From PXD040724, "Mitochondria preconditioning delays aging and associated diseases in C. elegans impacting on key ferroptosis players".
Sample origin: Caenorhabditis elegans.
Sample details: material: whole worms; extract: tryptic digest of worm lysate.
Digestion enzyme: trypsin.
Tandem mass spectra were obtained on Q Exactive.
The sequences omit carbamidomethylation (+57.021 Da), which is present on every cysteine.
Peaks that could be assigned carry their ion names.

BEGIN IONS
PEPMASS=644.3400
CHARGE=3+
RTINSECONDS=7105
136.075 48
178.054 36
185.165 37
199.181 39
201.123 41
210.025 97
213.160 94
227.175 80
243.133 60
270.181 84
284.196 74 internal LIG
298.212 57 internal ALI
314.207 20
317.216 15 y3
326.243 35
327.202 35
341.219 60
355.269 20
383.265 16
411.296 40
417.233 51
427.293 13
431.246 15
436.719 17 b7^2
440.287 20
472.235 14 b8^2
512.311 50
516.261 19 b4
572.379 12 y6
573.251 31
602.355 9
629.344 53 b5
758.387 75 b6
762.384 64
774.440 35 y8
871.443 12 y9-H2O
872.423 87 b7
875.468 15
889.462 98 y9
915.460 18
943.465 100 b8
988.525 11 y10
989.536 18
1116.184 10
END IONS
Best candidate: RIDMLENAVDSDAALIGK, probability 0.90
Chemical formula: C81H139N23O29S; Theoretical neutral mass: 1929.9830 Da; Bond coverage: 9 of 17; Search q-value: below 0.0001; Species: Caenorhabditis elegans; Order not shown by the fragments: R1-M4, S11-D12, A13-L15, I16-K18